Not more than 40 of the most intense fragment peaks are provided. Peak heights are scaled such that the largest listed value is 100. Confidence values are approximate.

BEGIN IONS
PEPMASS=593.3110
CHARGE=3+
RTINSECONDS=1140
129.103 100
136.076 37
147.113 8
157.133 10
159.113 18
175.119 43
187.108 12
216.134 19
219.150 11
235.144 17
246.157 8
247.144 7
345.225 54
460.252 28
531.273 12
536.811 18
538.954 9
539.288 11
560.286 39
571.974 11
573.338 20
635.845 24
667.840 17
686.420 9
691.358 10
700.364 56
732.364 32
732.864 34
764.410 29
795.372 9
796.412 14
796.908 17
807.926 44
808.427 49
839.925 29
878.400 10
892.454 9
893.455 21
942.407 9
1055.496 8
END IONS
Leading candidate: VSKEM[Oxidation]DRETLIDVAR
P(correct): 0.99
Other contenders: none
Formula: C73H128N22O27S; Theoretical neutral mass: 1776.9040 Da; Precursor error: +4.0 ppm; Source protein: T-complex protein 1 subunit zeta (Cct6a, P80317); Position in protein: 139-153; Species: Mus musculus
Fragment ions:
159.113  a2
175.119  y1
187.108  b2
246.157  y2
345.225  y3
460.252  y4
531.273  y13(3+)
536.811  y9(2+)
560.286  y14(3+)
571.974  precursor-CH4SO(3+)
573.338  y5
635.845  y11-CH4SO(2+)
667.840  y11(2+)
686.420  y6
700.364  y12-CH4SO(2+)
732.364  y12(2+)
732.864  y12(2+)+i
764.410  y13-CH4SO(2+)
796.412  y13(2+)
796.908  y13(2+)+i
807.926  y14-CH4SO(2+)
808.427  y14-CH4SO(2+)+i
839.925  y14(2+)

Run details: The sample was obtained from Mus musculus. Proteolysis was carried out with trypsin. The data come from Q Exactive.